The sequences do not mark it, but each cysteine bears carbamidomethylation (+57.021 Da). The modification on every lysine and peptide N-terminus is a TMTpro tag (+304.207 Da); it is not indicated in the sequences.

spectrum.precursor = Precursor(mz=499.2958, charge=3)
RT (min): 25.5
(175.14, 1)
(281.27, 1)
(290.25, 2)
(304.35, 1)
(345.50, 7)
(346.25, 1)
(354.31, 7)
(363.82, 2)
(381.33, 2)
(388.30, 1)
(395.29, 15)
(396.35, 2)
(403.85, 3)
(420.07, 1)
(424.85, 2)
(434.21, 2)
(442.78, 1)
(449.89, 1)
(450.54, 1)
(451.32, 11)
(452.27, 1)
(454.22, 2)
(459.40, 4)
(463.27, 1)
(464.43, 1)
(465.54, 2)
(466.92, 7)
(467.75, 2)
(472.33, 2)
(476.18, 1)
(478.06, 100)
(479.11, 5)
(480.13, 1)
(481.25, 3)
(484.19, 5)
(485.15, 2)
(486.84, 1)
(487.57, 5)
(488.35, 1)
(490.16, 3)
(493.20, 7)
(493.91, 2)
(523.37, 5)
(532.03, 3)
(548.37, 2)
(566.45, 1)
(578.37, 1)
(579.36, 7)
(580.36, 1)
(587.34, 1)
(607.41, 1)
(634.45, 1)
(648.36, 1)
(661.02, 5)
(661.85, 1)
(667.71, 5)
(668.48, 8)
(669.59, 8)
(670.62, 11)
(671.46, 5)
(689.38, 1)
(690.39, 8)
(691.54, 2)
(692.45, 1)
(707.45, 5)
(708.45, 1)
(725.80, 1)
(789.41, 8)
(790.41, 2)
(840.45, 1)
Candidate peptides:
1. EQQVQQK, very strong, 99%
Elemental formula: C52[13C]14H112N14[15N]4O20
Calculated mass: 1494.8651 Da
Bonds covered: 5 of 6
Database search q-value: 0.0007
From protein: Solute carrier family 38 member 10 (SLC38A10, Q9HBR0)
Residues: 707-713
Measured neutral mass: 1494.866 Da
Fragment annotation: b(4)^2+ at 395.29; y(1) at 451.32; b(3) at 690.39; b(4) at 789.41; y(2) at 579.36; y(3)^2+ at 354.31; y(3) at 707.45; y(6)^2+ at 532.03; y(4)^2+ at 403.85; b(4) isotope at 790.41; b(3) isotope at 691.54; y(3) isotope at 708.45; y(2) isotope at 580.36; y(1) isotope at 452.27

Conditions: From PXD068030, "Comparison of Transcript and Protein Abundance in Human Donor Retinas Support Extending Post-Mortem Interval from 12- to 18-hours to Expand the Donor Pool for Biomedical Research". The biological material was derived from Homo sapiens. Digestion of the proteins employed trypsin. How were the spectra acquired? On Orbitrap Eclipse, using CID. The fragment scans are low resolution (about ±0.5 m/z).